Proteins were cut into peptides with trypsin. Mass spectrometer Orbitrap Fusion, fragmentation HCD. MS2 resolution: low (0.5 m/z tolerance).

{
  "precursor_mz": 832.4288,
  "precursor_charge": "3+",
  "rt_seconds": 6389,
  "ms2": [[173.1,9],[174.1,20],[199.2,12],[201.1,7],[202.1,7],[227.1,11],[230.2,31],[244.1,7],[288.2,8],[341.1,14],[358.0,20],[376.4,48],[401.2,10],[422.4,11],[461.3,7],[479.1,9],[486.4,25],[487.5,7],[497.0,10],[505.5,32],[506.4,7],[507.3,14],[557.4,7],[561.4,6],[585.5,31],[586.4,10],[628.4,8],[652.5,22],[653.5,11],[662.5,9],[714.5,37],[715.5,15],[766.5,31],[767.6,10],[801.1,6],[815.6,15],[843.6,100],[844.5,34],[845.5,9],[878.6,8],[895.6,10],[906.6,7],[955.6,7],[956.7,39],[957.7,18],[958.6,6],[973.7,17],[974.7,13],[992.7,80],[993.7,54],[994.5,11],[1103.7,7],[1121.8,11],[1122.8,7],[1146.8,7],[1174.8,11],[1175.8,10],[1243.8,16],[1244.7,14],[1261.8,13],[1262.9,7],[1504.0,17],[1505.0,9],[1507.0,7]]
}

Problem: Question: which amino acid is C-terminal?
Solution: It is lysine (K).

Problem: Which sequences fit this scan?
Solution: (+229.16)-GAQVEEIW(+31.99)SLEPENFEK(+229.16) - highly likely, 90%

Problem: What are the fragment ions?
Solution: 358.0: b5^2; 376.4: y1; 422.4: b6^2; 486.4: b3; 497.0: y6^2; 505.5: y2; 506.4: y2 iso1; 557.4: a4; 561.4: y7^2; 585.5: b4; 586.4: b4 iso1; 652.5: y3; 653.5: y3 iso1; 714.5: b5; 715.5: b5 iso1; 766.5: y4; 767.6: y4 iso1; 801.1: b12^2; 815.6: a6; 843.6: b6; 844.5: b6 iso1; 878.6: y5-NH3; 895.6: y5; 992.7: y6; 993.7: y6 iso1; 1103.7: y7-H2O; 1121.8: y7; 1122.8: y7 iso1; 1174.8: b8; 1175.8: b8 iso1; 1243.8: b9-H2O; 1244.7: b9-H2O iso1; 1261.8: b9; 1262.9: b9 iso1; 1504.0: b11; 1505.0: b11 iso1

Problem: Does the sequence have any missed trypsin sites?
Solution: It has none.

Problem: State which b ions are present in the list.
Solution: b3, b4, b5, b6, b8, b9, b11 and b12.

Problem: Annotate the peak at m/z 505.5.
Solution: The peak at m/z 505.5 is assigned to y2, which represents the last 2 residues (EK), charge 1+.